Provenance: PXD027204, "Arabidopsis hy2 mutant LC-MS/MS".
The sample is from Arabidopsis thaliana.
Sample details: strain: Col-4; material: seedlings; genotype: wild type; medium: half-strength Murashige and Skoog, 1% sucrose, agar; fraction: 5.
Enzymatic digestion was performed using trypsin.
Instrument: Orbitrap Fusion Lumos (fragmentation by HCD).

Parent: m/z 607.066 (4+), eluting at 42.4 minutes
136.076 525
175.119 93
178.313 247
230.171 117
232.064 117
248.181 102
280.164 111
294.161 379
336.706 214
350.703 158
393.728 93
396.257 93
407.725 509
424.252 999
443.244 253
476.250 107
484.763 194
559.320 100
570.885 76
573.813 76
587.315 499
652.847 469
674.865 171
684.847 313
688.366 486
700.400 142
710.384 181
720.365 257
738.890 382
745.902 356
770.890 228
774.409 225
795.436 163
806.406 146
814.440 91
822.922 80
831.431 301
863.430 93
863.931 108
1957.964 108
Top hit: (tmt)-GHYLNATAGTC(cam)EEM(ox)IK(tmt)R
Certainty: 0.50
Competing matches: (tmt)-GHYLNATAGTC(cam)EEM(ox)LK(tmt)R (0.50)
Observed mass: 2424.235 Da
Matched peaks for the first candidate:
  136.076 Y immonium
  175.119 y1
  230.171 tag ion
  294.161 b3(2+)
  350.703 b4(2+)
  396.257 a2
  407.725 b5(2+)
  424.252 b2
  443.244 b6(2+)
  484.763 b7-H2O(2+)
  559.320 a3
  587.315 b3
  652.847 y9-CH4SO(2+)
  684.847 y9(2+)
  688.366 y10-CH4SO(2+)
  700.400 b4
  720.365 y10(2+)
  738.890 y11-CH4SO(2+)
  770.890 y11(2+)
  774.409 y12-CH4SO(2+)
  806.406 y12(2+)
  814.440 b5
  831.431 y13-CH4SO(2+)
  863.430 y13(2+)
  863.931 y13(2+) isotope